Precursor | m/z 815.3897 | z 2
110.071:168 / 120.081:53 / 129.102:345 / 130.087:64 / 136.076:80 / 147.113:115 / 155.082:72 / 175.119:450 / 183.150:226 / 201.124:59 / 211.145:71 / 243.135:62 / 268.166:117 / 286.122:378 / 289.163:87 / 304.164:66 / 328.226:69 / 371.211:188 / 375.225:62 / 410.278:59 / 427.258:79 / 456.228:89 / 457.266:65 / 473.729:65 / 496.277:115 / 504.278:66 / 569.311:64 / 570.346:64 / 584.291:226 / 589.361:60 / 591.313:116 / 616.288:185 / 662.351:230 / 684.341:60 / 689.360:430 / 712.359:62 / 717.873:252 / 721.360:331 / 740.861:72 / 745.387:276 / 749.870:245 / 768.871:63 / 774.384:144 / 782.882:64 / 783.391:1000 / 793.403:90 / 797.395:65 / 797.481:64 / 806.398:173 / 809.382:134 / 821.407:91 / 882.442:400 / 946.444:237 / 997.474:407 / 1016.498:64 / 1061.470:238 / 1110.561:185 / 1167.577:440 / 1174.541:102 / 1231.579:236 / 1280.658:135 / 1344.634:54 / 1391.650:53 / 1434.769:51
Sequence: MGPLGLDHM(ox)ASSIER (confidence 99%)
Molecular formula: C67H112N20O23S2 | Theoretical neutral mass: 1628.7651 Da | Mass error: -0.1 ppm | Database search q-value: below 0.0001 | From protein: Heterogeneous nuclear ribonucleoprotein M (HNRNPM, P52272) | Residues: 457-471 | Order taken from the database: S12-I13
Fragment annotation: 110.071: imm. H; 175.119: y1; 268.166: int(GPL); 286.122: b3; 304.164: y2; 456.228: b5; 473.729: y8^2; 496.277: int(PLGLD); 504.278: y4; 569.311: b6; 584.291: y11-CH4SO^2; 591.313: y5; 616.288: y11^2; 662.351: y6; 684.341: b7; 689.360: y13-CH4SO^2; 712.359: y13-H2O^2; 717.873: y14-CH4SO^2; 721.360: y13^2; 740.861: y14-H2O^2; 745.387: y7-CH4SO; 749.870: y14^2; 783.391: parent-CH4SO^2; 793.403: a8; 809.382: y7; 821.407: b8; 882.442: y8-CH4SO; 946.444: y8; 997.474: y9-CH4SO; 1061.470: y9; 1110.561: y10-CH4SO; 1167.577: y11-CH4SO; 1174.541: y10; 1231.579: y11; 1280.658: y12-CH4SO

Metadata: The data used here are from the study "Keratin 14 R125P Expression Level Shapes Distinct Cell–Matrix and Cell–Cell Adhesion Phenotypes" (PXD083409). The sample originates from Homo sapiens. Sample conditions: material: integrin adhesion complexes from keratinocytes; time: 72 h culture; extract: DTBP-crosslinked integrin adhesion complex isolation, in-gel trypsin digestion. Proteolytic enzyme: trypsin. Instrument of acquisition: Q Exactive HF.